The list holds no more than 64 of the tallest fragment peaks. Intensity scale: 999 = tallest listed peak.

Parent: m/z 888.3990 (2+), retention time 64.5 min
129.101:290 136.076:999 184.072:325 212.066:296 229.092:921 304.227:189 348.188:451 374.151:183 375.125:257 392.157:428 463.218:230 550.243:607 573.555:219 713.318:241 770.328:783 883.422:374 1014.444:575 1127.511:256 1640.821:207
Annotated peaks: 129.101 is y_1-H2O | 136.076 is Imm-Y | 212.066 is b_2-NH3 | 229.092 is b_2 | 348.188 is y_3 | 374.151 is b_3-H2O | 375.125 is b_3-NH3 | 392.157 is b_3 | 463.218 is y_4 | 550.243 is y_5 | 713.318 is y_6 | 770.328 is y_7 | 883.422 is y_8 | 1014.444 is y_9
Candidates, best first:
1) NNYQEIMLGYSDSNK - very high, 99%
Elemental formula: C75H114N20O28S
Monoisotopic mass: 1774.7832 Da
Precursor mass error: +0.1 ppm
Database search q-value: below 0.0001
Organism: Streptococcus pneumoniae
Precursor neutral mass: 1774.783 Da
Residues whose order the peaks leave open: Q4-I6, S13-K15

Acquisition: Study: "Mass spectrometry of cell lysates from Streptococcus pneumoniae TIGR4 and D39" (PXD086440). The study's record names Streptococcus pneumoniae TIGR4 and Streptococcus pneumoniae D39. Experimental condition: strain: TIGR4; genotype: wild type; material: cell lysate; extract: size-exclusion fractions 4-5, >10 kDa, SDS-PAGE band. Enzyme: trypsin. The instrument in this experiment was Q Exactive HF.